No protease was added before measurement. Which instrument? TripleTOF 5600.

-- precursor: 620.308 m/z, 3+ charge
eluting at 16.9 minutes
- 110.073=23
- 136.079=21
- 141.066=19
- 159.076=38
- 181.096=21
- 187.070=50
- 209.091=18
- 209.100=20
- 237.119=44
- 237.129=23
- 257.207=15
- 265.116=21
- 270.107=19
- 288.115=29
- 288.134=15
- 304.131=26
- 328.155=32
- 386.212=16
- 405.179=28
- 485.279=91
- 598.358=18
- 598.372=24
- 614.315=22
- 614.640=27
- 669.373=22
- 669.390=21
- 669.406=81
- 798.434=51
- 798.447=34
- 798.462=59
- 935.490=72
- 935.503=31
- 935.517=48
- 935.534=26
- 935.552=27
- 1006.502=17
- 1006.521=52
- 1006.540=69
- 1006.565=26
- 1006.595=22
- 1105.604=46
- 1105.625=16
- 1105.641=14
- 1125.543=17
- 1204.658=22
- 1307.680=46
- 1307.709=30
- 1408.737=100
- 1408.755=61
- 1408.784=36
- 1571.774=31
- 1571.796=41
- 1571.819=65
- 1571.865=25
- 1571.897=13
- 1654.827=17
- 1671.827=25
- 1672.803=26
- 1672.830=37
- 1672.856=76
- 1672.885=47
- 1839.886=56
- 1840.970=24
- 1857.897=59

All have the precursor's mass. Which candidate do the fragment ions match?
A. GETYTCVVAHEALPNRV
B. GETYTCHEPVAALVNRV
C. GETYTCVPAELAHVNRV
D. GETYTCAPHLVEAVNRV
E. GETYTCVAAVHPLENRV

GETYTCVVAHEALPNRV, candidate A.

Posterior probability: 0.99
Ion assignments:
m/z 485.279: y4
m/z 598.372: y5
m/z 669.406: y6
m/z 798.447: y7
m/z 935.503: y8
m/z 1006.540: y9
m/z 1105.604: y10
m/z 1204.658: y11
m/z 1307.680: y12
m/z 1408.737: y13
m/z 1571.796: y14
m/z 1672.856: y15
m/z 187.070: b2
m/z 288.115: b3
m/z 1654.827: y15-H2O
m/z 270.107: b3-H2O
m/z 159.076: a2
m/z 614.315: precursor-H2O^3
m/z 614.640: precursor-NH3^3
m/z 304.131: internal TCV
m/z 110.073: imm(H)